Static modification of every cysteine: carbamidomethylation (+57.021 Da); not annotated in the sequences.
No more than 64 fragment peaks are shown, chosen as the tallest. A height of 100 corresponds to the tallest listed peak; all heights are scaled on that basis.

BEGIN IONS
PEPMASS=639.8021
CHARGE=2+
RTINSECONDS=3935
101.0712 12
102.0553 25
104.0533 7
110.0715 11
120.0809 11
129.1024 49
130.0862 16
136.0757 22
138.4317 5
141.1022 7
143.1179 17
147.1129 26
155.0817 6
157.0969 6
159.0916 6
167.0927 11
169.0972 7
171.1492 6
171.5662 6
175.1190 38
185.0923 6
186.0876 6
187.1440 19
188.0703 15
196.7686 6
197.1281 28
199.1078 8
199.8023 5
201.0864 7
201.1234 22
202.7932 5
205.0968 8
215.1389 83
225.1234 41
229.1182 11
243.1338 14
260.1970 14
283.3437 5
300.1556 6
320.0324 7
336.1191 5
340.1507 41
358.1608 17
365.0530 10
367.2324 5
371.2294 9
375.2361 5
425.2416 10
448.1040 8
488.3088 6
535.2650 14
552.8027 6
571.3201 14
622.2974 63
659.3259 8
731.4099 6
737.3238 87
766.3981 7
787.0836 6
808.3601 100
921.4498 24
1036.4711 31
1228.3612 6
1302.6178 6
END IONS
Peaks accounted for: 175.1190 [y1], 375.2361 [y3], 535.2650 [y4], 622.2974 [y5], 737.3238 [y6], 808.3601 [y7], 921.4498 [y8], 1036.4711 [y9], 243.1338 [b2], 358.1608 [b3], 225.1234 [b2-H2O], 340.1507 [b3-H2O], 102.0553 [a1], 215.1389 [a2], 201.1234 [int SI], 229.1182 [int LD], 300.1556 [int DLA]
Peptide call: ELDLADSCSIR
ID confidence: secure, 99%
PTMs: only the fixed ones | Elemental formula: C51H87N15O21S | Error: -2.0 ppm | Share of listed intensity explained: 56% | Backbone bonds with an ion: 8 of 10 | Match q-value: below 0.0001 | From protein: NADP-retinol dehydrogenase (rdh12, A0A8C4ESX3) | Residues: 102-112 | Neutral mass: 1277.590 Da | Residues the ladder does not order: E1-L2, S9-I10

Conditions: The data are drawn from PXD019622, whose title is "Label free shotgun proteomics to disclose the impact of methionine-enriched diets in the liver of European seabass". The sample was obtained from Dicentrarchus labrax. Conditions of this sample: material: liver; time: 85 days of feeding. The peptides result from digestion with trypsin. Data were collected on Q Exactive.